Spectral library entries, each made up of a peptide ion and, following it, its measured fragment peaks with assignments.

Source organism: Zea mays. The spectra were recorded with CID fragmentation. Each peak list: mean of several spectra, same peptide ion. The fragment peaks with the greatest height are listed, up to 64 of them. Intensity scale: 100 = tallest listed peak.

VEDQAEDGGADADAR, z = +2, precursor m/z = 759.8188
- 227.0602 (33)
- 229.1092 (23) "b2"
- 245.0893 (33)
- 344.1385 (44) "b3"
- 361.1579 (18)
- 361.1759 (29) "y3"
- 416.1629 (20)
- 455.1551 (27)
- 472.2016 (25) "b4"
- 509.2442 (18)
- 512.1928 (25)
- 523.1696 (33)
- 525.2177 (19) "b5-H2O"
- 543.2368 (58) "b5"
- 544.2352 (76)
- 574.2550 (26)
- 579.2298 (40) "y12-H2O(2+)"
- 618.2868 (56) "y6"
- 625.2518 (36)
- 638.7046 (51)
- 646.2586 (17)
- 649.6678 (20)
- 666.2924 (26)
- 668.2078 (18)
- 673.2866 (18)
- 673.3358 (23)
- 675.2988 (53) "y7"
- 684.2694 (18)
- 686.8057 (42)
- 688.2329 (20)
- 690.2997 (36)
- 698.2812 (23)
- 703.2762 (28)
- 715.2718 (33) "y8-NH3"
- 717.7381 (33)
- 732.3087 (44) "y8"
- 733.3182 (98)
- 751.7982 (36)
- 752.3260 (27)
- 755.2455 (42)
- 756.9070 (39)
- 757.8622 (37)
- 761.7301 (62)
- 761.7863 (39)
- 762.0330 (19)
- 763.2356 (37)
- 763.7937 (28)
- 764.3081 (19)
- 787.3162 (15) "b7"
- 816.3397 (23) "a8"
- 822.3142 (15)
- 827.3118 (27) "b8-NH3"
- 844.3291 (18) "b8"
- 847.3484 (86) "y9"
- 870.3405 (18)
- 897.3040 (16)
- 908.3700 (50)
- 974.3685 (17)
- 976.3985 (42) "y10"
- 977.3940 (100)
- 1047.4299 (16) "y11"
- 1048.4222 (25)
- 1087.4232 (26) "b11"
- 1125.4315 (23)
Estimated confidence: secure, 99%

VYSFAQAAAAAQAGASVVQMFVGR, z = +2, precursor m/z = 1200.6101
- 232.1353 (39) "y2"
- 330.1362 (50)
- 331.1949 (49) "y3"
- 332.1516 (30) "b3-H2O"
- 405.2065 (36)
- 452.2148 (36)
- 478.2693 (46) "y4"
- 534.2228 (33)
- 538.2561 (30)
- 557.2975 (39)
- 586.2909 (67)
- 597.2479 (39)
- 611.3062 (30) "y12(2+)"
- 650.3118 (37)
- 666.3455 (27) "y13-H2O(2+)"
- 668.2936 (47)
- 696.3263 (100) "b6"
- 718.8926 (30)
- 728.3608 (31)
- 737.3640 (32) "y6"
- 739.8422 (43)
- 767.3525 (58) "b7"
- 768.3651 (49) "b7 isotope"
- 799.4122 (37)
- 820.8221 (35)
- 823.4911 (36)
- 836.4484 (57) "y7"
- 838.3956 (59) "b8"
- 839.4130 (41) "b8 isotope"
- 870.4524 (41)
- 888.4086 (32)
- 909.4410 (74) "b9"
- 911.4617 (29)
- 931.4799 (45)
- 935.5000 (30) "y8"
- 939.8237 (47)
- 953.4490 (27)
- 965.9951 (35)
- 971.7407 (92)
- 980.4609 (44) "b10"
- 1022.5406 (43) "y9"
- 1026.5059 (45)
- 1029.5156 (27)
- 1051.4974 (47) "b11"
- 1059.9684 (49)
- 1061.0062 (29) "y22-NH3(2+)"
- 1093.5856 (46) "y10"
- 1106.5060 (41)
- 1121.1224 (36)
- 1124.6221 (33)
- 1150.5986 (84) "y11"
- 1153.6201 (31)
- 1158.0505 (41)
- 1173.6238 (48)
- 1179.5641 (57) "b12"
- 1180.5521 (29) "b12 isotope"
- 1192.0938 (36) "precursor-NH3(2+)"
- 1203.0795 (65)
- 1250.6128 (62) "b13"
- 1362.5583 (31)
- 1422.7494 (42)
- 1491.7477 (55) "y15"
- 1492.7323 (30) "y15 isotope"
- 1564.8134 (43) "b17"
Estimated confidence: secure, 99%

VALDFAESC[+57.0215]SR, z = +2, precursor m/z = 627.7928
- 227.1351 (8)
- 246.1190 (5)
- 247.1258 (6)
- 255.1295 (55)
- 256.1239 (7)
- 262.1355 (7)
- 269.1014 (7)
- 368.2113 (24)
- 399.2068 (6)
- 399.2167 (9) "b4"
- 422.1804 (5) "y3"
- 474.2319 (7)
- 476.1828 (5)
- 481.2954 (20)
- 504.2566 (8)
- 509.2066 (13) "y4"
- 511.2231 (14)
- 542.7330 (5) "y9(2+)"
- 547.2115 (5)
- 561.6269 (12)
- 583.8569 (5)
- 589.3152 (5)
- 608.2498 (15)
- 618.7666 (5)
- 618.8087 (4)
- 619.3105 (15)
- 624.3065 (9)
- 633.3066 (7)
- 638.2430 (39) "y5"
- 640.2673 (7)
- 642.3160 (7)
- 675.3337 (5)
- 687.2611 (5)
- 703.3049 (37)
- 706.3168 (5)
- 707.3193 (13)
- 709.2799 (46) "y6"
- 710.2920 (10) "y6 isotope"
- 753.3456 (8)
- 757.3147 (6)
- 774.3367 (100)
- 778.3631 (10)
- 784.8867 (9)
- 785.3161 (7)
- 788.2937 (6)
- 797.3495 (5)
- 856.3488 (30) "y7"
- 859.4519 (8)
- 882.3918 (14)
- 884.9557 (10)
- 887.4211 (86)
- 893.3903 (5)
- 962.4099 (5)
- 971.3763 (49) "y8"
- 973.3742 (5)
- 980.4188 (46)
- 983.4648 (6)
- 988.5090 (20)
- 995.4622 (8)
- 1000.5005 (65)
- 1002.5197 (13)
- 1084.4576 (21) "y9"
- 1119.5510 (17)
- 1155.4926 (8) "y10"
Estimated confidence: secure, 99%

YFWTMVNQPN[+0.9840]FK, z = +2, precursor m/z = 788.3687
- 283.1384 (49) "a2"
- 294.1758 (20) "y2"
- 311.1335 (37) "b2"
- 488.2432 (14) "y4-H2O"
- 497.2117 (35) "b3"
- 506.2526 (100) "y4"
- 508.2531 (15)
- 580.2475 (26) "b4-H2O"
- 598.2558 (46) "b4"
- 617.2871 (19) "y5-NH3"
- 624.2873 (14) "y10-H2O(2+)"
- 624.7813 (28) "y10-NH3(2+)"
- 633.2953 (48) "y10(2+)"
- 706.8253 (12) "y11(2+)"
- 711.2872 (25) "b5-H2O"
- 729.2973 (20) "b5"
- 748.3521 (89) "y6"
- 760.3338 (15)
- 779.3523 (20) "precursor-H2O(2+)"
- 779.8522 (26) "precursor-NH3(2+)"
- 790.3997 (45)
- 828.3668 (21) "b6"
- 847.4185 (88) "y7"
- 978.4569 (85) "y8"
- 1070.4629 (12) "b8"
- 1071.4644 (24)
- 1079.5055 (95) "y9"
- 1265.5840 (51) "y10"
Estimated confidence: secure, 99%

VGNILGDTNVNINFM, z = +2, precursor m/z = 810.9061
- 297.1228 (29) "y2"
- 356.2175 (67)
- 384.2166 (34) "b4"
- 411.1635 (77) "y3"
- 454.2934 (21)
- 497.3010 (62) "b5"
- 507.2285 (15)
- 593.3215 (24)
- 611.3363 (29)
- 638.2884 (21) "y5"
- 651.3336 (17) "b7-H2O"
- 652.3193 (14) "b7-NH3"
- 669.3425 (41) "b7"
- 715.3313 (24)
- 812.9296 (100)
- 828.3771 (40)
- 830.4118 (53)
- 842.4300 (11)
- 851.3812 (11)
- 884.4366 (31) "b9"
- 924.4217 (12)
- 925.4980 (9)
- 966.4832 (14) "b10-NH3"
- 975.4444 (30)
- 983.5022 (58) "b10"
- 989.4653 (10)
- 1080.5157 (13) "b11-NH3"
- 1097.5463 (62) "b11"
- 1143.5931 (58)
- 1210.6285 (28) "b12"
- 1212.6367 (19)
- 1324.6895 (51)
Estimated confidence: secure, 99%

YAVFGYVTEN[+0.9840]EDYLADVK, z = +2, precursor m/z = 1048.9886
- 235.1051 (21) "b2"
- 432.2353 (20) "y4"
- 482.2358 (19)
- 538.2605 (47) "b5"
- 540.2722 (16)
- 543.2895 (28)
- 546.3290 (11)
- 554.2500 (21)
- 602.2569 (34)
- 638.3214 (5)
- 654.3231 (30)
- 659.3042 (9)
- 701.3204 (100) "b6"
- 704.3361 (14)
- 709.3887 (24)
- 715.3779 (13)
- 786.4083 (18)
- 800.3870 (89) "b7"
- 823.4089 (13) "y7"
- 824.4138 (18)
- 882.3987 (59) "y15(2+)"
- 901.4252 (13) "b8"
- 914.4616 (28)
- 931.9297 (22) "y16(2+)"
- 932.4360 (29) "y16(2+) isotope"
- 952.4523 (23) "y8"
- 959.5177 (12)
- 997.0001 (71)
- 1031.4735 (12)
- 1040.4763 (32) "precursor-NH3(2+)"
- 1051.0043 (78)
- 1051.0347 (70)
- 1067.4871 (20) "y9"
- 1072.5316 (17)
- 1144.5498 (16)
- 1145.5677 (25)
- 1196.5316 (27) "y10"
- 1197.5295 (27) "y10 isotope"
- 1275.5638 (6)
- 1297.5768 (79) "y11"
- 1396.6469 (37) "y12"
Estimated confidence: secure, 99%